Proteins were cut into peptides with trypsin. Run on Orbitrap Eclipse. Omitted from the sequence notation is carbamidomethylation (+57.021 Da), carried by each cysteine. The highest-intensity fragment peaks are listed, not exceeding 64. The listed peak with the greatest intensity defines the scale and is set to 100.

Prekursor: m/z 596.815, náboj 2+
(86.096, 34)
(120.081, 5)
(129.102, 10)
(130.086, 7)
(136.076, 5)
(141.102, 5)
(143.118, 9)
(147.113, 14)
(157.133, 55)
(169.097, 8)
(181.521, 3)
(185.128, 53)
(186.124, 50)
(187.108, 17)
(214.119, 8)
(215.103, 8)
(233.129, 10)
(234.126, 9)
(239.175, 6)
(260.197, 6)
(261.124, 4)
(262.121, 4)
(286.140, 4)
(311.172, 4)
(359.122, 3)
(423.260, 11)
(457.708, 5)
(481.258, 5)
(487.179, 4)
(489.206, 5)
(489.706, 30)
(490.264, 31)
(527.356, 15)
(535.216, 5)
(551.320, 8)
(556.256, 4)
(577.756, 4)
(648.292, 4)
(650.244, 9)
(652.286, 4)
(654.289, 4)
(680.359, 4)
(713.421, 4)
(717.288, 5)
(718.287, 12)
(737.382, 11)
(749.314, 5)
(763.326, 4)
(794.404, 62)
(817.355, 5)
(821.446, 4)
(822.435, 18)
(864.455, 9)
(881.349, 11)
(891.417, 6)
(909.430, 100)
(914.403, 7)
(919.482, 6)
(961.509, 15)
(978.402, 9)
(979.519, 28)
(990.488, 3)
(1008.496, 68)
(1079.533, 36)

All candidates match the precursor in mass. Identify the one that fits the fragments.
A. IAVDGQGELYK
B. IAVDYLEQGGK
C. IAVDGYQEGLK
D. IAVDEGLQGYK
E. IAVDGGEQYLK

Answer: E
Matched b and y fragment ions: 8 for A, 6 for B, 8 for C, 6 for D and 11 for E.

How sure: 0.99
Marked peaks: 909.43 = y8, 1008.50 = y9, 794.40 = y7, 157.13 = a2, 185.13 = b2, 1079.53 = y10, 86.10 = imm. L/I, 187.11 = int(VD-CO), 147.11 = y1, 423.26 = y3, 737.38 = y6, 129.10 = y1-H2O, 551.32 = y4, 215.10 = int(VD), 130.09 = y1-NH3, 891.42 = y8-H2O, 260.20 = y2, 136.08 = imm. Y, 286.14 = int(AVD), 680.36 = y5, 990.49 = y9-H2O, 359.12 = int(DGGE)